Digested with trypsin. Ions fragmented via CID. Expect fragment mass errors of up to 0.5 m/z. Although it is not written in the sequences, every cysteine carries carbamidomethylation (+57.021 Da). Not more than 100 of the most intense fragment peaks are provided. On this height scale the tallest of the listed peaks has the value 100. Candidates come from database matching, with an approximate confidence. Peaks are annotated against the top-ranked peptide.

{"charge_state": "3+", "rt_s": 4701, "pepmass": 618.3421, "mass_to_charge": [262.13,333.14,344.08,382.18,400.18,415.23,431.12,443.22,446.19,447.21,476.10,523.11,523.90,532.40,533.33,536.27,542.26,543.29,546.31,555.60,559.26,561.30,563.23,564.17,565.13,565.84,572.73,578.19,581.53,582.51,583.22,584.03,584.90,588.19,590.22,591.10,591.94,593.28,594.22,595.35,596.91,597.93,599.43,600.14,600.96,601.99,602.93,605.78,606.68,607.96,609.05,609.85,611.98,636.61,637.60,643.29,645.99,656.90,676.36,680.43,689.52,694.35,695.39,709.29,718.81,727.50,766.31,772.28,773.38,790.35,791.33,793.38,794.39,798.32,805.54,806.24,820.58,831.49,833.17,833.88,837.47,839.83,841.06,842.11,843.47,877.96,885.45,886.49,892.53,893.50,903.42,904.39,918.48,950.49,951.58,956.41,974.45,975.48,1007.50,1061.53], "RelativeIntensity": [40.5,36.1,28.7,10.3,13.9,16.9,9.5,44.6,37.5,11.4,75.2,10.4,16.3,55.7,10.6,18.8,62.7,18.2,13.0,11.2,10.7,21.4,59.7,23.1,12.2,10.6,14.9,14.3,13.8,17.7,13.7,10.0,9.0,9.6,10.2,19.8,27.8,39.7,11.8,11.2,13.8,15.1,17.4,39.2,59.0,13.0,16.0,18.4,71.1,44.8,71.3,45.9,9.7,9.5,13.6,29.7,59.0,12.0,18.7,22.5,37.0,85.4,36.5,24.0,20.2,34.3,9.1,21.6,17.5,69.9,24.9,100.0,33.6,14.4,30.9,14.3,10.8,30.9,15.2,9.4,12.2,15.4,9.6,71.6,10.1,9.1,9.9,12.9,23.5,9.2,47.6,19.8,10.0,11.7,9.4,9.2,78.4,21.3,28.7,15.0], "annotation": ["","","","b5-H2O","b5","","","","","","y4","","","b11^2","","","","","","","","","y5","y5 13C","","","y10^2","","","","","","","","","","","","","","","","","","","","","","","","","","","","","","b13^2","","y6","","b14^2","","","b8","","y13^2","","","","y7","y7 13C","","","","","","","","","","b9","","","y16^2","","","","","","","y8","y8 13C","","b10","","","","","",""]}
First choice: VAAGTPLVQLLNLSDGER (0.99)
Modified residues: none | Molecular formula: C80H137N23O27 | Calculated monoisotopic mass: 1852.0054 Da | Error: -0.5 ppm | Explained intensity: 27% | Order taken from the database: V1-A2, A3-T5, P6-V8, D15-R18